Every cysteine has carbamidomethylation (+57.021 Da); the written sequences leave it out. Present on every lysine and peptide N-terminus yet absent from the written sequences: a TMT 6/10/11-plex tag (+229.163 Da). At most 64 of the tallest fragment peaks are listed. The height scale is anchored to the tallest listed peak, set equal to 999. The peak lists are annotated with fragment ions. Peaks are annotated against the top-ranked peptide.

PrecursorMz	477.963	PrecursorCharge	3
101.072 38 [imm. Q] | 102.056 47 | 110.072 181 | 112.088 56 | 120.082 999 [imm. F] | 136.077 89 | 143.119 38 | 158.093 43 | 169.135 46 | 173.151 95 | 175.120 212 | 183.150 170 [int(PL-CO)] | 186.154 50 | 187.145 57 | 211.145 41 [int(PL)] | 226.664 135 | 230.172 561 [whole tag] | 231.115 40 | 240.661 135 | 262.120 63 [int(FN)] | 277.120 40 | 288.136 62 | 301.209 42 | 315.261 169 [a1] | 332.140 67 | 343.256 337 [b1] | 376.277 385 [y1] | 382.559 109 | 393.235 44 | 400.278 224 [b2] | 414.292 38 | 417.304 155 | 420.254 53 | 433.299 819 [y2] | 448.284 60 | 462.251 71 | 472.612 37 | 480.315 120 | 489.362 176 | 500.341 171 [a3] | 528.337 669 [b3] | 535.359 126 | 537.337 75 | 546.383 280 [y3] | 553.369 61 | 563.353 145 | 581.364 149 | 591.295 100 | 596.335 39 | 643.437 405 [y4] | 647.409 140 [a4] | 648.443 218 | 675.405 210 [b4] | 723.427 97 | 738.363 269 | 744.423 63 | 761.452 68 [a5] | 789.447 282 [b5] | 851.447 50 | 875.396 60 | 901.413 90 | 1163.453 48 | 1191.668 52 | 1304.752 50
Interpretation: IGQFNPLGK, 99%
Modifications: only the fixed ones | Formula: C61[13C]8H112N14[15N]2O16 | Calculated monoisotopic mass: 1430.8651 Da | Explained intensity: 60% | Bonds covered: 8 of 8 | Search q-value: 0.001 | Residues the ladder does not order: none

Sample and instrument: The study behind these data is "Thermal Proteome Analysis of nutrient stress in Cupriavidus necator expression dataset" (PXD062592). Sample species: Cupriavidus necator H16. Recorded for this sample: strain: H16; material: cells. Cleavage enzyme: trypsin. The mass spectrometer used for acquisition was Q Exactive. Peaks come from MaxQuant's processed lists, in which most multiply charged fragments are given as 1+.